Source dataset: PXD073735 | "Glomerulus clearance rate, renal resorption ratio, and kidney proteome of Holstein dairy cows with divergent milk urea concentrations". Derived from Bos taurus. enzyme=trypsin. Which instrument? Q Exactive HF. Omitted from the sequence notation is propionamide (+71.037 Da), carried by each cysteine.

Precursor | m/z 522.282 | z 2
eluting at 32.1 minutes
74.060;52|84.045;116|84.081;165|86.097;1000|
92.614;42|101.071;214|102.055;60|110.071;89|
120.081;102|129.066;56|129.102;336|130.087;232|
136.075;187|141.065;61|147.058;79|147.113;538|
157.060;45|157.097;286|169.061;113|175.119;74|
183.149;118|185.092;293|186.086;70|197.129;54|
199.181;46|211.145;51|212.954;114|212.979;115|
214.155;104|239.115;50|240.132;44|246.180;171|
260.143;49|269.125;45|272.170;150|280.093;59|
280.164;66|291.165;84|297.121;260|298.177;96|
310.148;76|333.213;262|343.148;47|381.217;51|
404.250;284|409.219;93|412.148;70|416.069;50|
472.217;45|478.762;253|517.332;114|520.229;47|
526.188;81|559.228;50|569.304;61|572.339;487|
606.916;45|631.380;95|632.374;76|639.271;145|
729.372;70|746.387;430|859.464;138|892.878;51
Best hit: SPICPALSGK
Estimated confidence: confident, 99%
Other possibilities: none found
Chemical formula: C45H78N12O14S; Theoretical neutral mass: 1042.5481 Da; Explained intensity: 54%; Protein: NAD-dependent protein deacylase sirtuin-5, mitochondrial (SIRT5, Q3ZBQ0); Position in protein: 178-187; Protein's organism: Bos taurus; Neutral mass: 1042.549 Da; Residues whose order the peaks leave open: P5-A6, S8-G9
Peak labels:
74.060;52 [?]|84.045;116 [?]|84.081;165 [imm(K-NH3)]|86.097;1000 [imm(L/I)]|
92.614;42 [?]|101.071;214 [?]|102.055;60 [?]|110.071;89 [?]|
120.081;102 [?]|129.066;56 [?]|129.102;336 [y1-H2O]|130.087;232 [y1-NH3]|
136.075;187 [?]|141.065;61 [?]|147.058;79 [?]|147.113;538 [y1]|
157.060;45 [?]|157.097;286 [a2]|169.061;113 [?]|175.119;74 [?]|
183.149;118 [PI-CO internal]|185.092;293 [b2]|186.086;70 [?]|197.129;54 [?]|
199.181;46 [?]|211.145;51 [PI internal]|212.954;114 [?]|212.979;115 [?]|
214.155;104 [?]|239.115;50 [?]|240.132;44 [?]|246.180;171 [?]|
260.143;49 [?]|269.125;45 [?]|272.170;150 [?]|280.093;59 [?]|
280.164;66 [b3-H2O]|291.165;84 [y3]|297.121;260 [?]|298.177;96 [b3]|
310.148;76 [?]|333.213;262 [?]|343.148;47 [?]|381.217;51 [?]|
404.250;284 [y4]|409.219;93 [?]|412.148;70 [?]|416.069;50 [?]|
472.217;45 [b4]|478.762;253 [y9++]|517.332;114 [?]|520.229;47 [?]|
526.188;81 [?]|559.228;50 [?]|569.304;61 [?]|572.339;487 [y6]|
606.916;45 [?]|631.380;95 [?]|632.374;76 [?]|639.271;145 [?]|
729.372;70 [?]|746.387;430 [y7]|859.464;138 [y8]|892.878;51 [?]